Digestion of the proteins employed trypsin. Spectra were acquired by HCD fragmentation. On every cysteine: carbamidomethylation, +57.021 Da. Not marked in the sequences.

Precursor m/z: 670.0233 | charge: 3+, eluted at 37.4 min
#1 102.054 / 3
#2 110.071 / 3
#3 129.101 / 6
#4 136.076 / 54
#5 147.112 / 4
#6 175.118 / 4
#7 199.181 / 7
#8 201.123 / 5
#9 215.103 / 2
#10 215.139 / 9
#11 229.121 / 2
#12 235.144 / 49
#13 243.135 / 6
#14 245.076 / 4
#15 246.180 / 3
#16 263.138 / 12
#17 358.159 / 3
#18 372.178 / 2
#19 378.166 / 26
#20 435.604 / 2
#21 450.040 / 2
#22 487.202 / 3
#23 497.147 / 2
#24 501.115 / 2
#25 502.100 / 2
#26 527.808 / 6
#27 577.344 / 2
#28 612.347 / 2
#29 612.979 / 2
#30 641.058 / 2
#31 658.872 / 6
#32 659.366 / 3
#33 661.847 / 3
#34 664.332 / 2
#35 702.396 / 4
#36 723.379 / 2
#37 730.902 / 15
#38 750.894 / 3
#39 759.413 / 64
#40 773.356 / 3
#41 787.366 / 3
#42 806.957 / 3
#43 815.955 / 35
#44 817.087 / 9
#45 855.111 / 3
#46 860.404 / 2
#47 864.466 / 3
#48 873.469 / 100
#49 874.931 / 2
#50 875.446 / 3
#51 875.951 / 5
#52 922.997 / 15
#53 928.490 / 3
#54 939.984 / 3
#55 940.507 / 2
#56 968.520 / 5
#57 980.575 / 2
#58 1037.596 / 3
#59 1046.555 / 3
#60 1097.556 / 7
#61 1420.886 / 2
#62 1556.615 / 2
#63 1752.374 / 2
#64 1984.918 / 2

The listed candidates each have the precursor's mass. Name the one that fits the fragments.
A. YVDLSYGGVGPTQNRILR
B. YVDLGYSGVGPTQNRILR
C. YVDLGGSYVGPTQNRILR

C, sequence YVDLGGSYVGPTQNRILR. b and y ions matched in the spectrum: 9 for A, 10 for B and 12 for C.

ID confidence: near certain, 99%
Labelled peaks:
- immonium Y, 136.076
- y1, 175.118
- VD internal, 215.103
- a2, 235.144
- b2, 263.138
- b3, 378.166
- y9²⁺, 527.808
- y10²⁺, 577.344
- y11²⁺, 658.872
- y12²⁺, 702.396
- y13²⁺, 730.902
- y14-NH3²⁺, 750.894
- y14²⁺, 759.413
- y15-H2O²⁺, 806.957
- y15²⁺, 815.955
- y16-H2O²⁺, 864.466
- y16²⁺, 873.469
- y17²⁺, 922.997